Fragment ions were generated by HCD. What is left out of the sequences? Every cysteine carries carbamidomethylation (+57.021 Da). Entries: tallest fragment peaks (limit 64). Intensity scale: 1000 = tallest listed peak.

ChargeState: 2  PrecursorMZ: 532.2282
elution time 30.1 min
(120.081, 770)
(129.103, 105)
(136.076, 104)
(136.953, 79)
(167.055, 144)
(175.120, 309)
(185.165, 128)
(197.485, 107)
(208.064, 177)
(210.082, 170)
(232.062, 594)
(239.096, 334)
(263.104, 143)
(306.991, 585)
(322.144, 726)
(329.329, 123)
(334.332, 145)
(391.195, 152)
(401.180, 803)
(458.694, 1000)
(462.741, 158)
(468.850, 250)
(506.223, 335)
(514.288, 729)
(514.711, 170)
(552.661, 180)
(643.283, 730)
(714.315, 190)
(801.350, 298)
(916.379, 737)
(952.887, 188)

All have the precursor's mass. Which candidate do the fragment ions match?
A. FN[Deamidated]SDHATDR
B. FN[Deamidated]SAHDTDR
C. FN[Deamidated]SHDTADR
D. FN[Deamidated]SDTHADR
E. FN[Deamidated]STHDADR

Select B (FN[Deamidated]SAHDTDR). Matches (b and y ions) = 8 for A, 11 for B, 7 for C, 7 for D and 7 for E.

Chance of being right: 0.99
Peaks accounted for: 120.081 (F immonium); 175.120 (y1); 263.104 (b2); 322.144 (y5++); 391.195 (y3); 401.180 (y7++); 458.694 (y8++); 506.223 (y4); 643.283 (y5); 714.315 (y6); 801.350 (y7); 916.379 (y8)